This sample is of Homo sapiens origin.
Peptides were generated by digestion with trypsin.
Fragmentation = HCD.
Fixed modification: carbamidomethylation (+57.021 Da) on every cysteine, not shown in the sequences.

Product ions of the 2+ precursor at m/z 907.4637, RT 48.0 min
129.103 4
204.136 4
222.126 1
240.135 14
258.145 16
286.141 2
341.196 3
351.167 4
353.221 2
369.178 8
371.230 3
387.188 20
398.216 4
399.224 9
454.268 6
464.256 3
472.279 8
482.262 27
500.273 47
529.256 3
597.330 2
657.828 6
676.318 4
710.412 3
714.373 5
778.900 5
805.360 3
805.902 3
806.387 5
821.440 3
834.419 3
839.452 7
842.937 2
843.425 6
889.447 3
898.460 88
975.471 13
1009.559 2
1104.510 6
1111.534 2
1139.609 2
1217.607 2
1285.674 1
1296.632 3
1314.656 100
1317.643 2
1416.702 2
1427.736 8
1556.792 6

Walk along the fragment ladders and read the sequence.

The precursor has m/z 907.4637 and charge 2+, which gives a neutral mass of 1812.913 Da.

y series, read from the C-terminus, beginning at water plus a proton (19.018):
y2 204.136: +185.118 = a gap consistent with G + K
y3 341.196: +137.060 = H
y4 398.216: +57.020 = G
y5 529.256: +131.040 = M
y6 676.318: +147.062 = F
y7 805.360: +129.042 = E
y9 975.471: +170.111 = a gap consistent with A + V, or G + L/I
y10 1104.510: +129.039 = E
y11 1217.607: +113.097 = L/I
y12 1314.656: +97.049 = P
y13 1427.736: +113.080 = L/I
y14 1556.792: +129.056 = E
The gap from the last y ion to the whole peptide (MH+) is 257.13, which corresponds to a gap consistent with A + W, or E + K

b ladder, read from the N-terminal end, beginning with a proton (1.007):
b2 258.145: +257.138 = a gap consistent with E + K, or R + T
b3 387.188: +129.043 = E
b4 500.273: +113.085 = L/I
b5 597.330: +97.057 = P
b6 710.412: +113.082 = L/I
b7 839.452: +129.040 = E
b9 1009.559: +170.107 = a gap consistent with A + V, or G + L/I
b11 1285.674: +276.115 = a gap consistent with E + F
b12 1416.702: +131.028 = M

Result: (257.138 Da)ELPLE(170.107 Da)EFMGH(185.118 Da), incomplete where a mass is shown. Any L could be I.

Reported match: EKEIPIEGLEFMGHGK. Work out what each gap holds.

EK accounts for the 257.138 gap (calc. 257.138).
GL accounts for the 170.107 gap (calc. 170.106).
GK accounts for the 185.118 gap (calc. 185.116).
The whole peptide comes to 1812.908 Da, against 1812.913 measured.

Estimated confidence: 99%
Peaks accounted for:
204.136 → y2
341.196 → y3
398.216 → y4
529.256 → y5
676.318 → y6
805.360 → y7
975.471 → y9
1104.510 → y10
1217.607 → y11
1314.656 → y12
657.828 → y12^2+
1427.736 → y13
714.373 → y13^2+
1556.792 → y14
778.900 → y14^2+
842.937 → y15^2+
258.145 → b2
387.188 → b3
500.273 → b4
597.330 → b5
710.412 → b6
839.452 → b7
1009.559 → b9
1285.674 → b11
1416.702 → b12
805.902 → b14^2+
834.419 → b15^2+
129.103 → y1-H2O
1296.632 → y12-H2O
240.135 → b2-H2O
369.178 → b3-H2O
482.262 → b4-H2O
821.440 → b7-H2O
472.279 → a4
898.460 → precursor-H2O^2+
353.221 → int KEI-H2O
371.230 → int KEI